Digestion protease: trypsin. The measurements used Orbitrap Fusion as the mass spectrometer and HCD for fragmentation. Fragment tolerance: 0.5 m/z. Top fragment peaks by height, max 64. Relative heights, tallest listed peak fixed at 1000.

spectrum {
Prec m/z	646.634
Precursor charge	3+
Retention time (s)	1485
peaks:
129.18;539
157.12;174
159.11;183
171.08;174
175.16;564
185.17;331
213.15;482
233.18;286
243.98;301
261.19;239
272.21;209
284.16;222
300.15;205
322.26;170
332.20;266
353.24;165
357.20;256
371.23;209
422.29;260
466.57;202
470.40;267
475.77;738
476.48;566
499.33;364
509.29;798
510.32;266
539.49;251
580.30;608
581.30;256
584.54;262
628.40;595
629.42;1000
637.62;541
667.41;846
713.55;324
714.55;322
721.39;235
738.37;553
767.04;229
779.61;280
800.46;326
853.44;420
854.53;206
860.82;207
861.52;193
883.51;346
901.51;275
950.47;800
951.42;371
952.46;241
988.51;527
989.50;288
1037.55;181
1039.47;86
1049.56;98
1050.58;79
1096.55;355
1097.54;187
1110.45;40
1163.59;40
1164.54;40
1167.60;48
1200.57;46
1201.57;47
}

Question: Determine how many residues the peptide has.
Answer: The peptide has 20 residues.

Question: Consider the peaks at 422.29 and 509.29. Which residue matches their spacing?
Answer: The residue matching the gap of 87.00 is serine (S), residue mass 87.03.

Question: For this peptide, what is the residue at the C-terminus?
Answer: Residue: arginine (R).

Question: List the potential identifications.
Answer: KDLTGGDLTSPDASASSCGR, 0.99

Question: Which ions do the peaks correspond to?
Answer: 667.41 -> y7+, 950.47 -> y10+, 509.29 -> y5+, 475.77 -> y10++, 580.30 -> y6+, 175.16 -> y1+, 738.37 -> y8+, 988.51 -> b10+, 853.44 -> y9+, 951.42 -> y10+ M+1, 883.51 -> b9-H2O+, 800.46 -> b8+, 989.50 -> b10+ M+1, 901.51 -> b9+, 510.32 -> y5+ M+1, 422.29 -> y4+, 581.30 -> y6+ M+1, 357.20 -> b3+, 721.39 -> y8-NH3+, 854.53 -> y9+ M+1, 1037.55 -> y11+, 157.12 -> y1-H2O+, 1200.57 -> b12+